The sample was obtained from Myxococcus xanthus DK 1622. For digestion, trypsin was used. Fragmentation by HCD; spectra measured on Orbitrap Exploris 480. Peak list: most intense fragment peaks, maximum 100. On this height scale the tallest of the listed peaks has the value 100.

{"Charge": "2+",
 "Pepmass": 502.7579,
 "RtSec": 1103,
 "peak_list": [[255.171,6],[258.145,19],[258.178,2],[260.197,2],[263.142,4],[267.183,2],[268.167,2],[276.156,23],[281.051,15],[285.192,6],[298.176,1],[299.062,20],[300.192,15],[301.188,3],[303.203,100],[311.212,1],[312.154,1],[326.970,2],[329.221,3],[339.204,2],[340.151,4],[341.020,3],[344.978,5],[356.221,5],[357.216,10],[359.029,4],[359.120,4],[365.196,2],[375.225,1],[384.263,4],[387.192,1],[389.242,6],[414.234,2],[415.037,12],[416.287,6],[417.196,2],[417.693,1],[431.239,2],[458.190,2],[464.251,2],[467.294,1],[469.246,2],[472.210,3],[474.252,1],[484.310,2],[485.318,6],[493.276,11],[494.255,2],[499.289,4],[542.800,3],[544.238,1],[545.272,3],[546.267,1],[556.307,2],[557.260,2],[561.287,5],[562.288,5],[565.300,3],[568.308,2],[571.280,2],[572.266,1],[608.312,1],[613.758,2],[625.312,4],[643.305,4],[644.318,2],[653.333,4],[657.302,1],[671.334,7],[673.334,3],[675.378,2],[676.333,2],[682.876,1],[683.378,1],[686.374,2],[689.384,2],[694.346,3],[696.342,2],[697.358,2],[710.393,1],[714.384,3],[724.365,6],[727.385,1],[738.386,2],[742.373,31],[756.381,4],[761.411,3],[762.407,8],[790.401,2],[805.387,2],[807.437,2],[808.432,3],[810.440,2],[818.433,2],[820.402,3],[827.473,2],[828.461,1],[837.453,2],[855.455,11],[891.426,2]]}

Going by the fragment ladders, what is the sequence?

From precursor m/z 502.7579 and charge 2+, the neutral mass comes to 1003.501 Da.

b series read N-terminus first; origin at a proton (1.007):
b ion 285.192: +284.185 = a gap (could be K + R, in either order)
b ion 384.263: +99.071 = V
b ion 499.289: +115.026 = D
b ion 556.307: +57.018 = G
b ion 671.334: +115.027 = D
b ion 742.373: +71.039 = A
b ion 855.455: +113.082 = L/I
What is left from the last b ion to MH+ less water: 131.04 = M

Combined: [gap 284.185]VDGDALM. These steps give only the mass of each gap. I and L are not distinguished.

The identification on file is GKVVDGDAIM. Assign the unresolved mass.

GKV accounts for the 284.185 gap (calc. 284.185).
Total: 1003.501 Da calculated, 1003.501 Da from the precursor.

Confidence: 99%
Peak annotations: 263.142 (y2) | 474.252 (y9^2) | 285.192 (b3) | 384.263 (b4) | 499.289 (b5) | 556.307 (b6) | 671.334 (b7) | 742.373 (b8) | 855.455 (b9) | 267.183 (b3-H2O) | 268.167 (b3-NH3) | 653.333 (b7-H2O) | 724.365 (b8-H2O) | 837.453 (b9-H2O)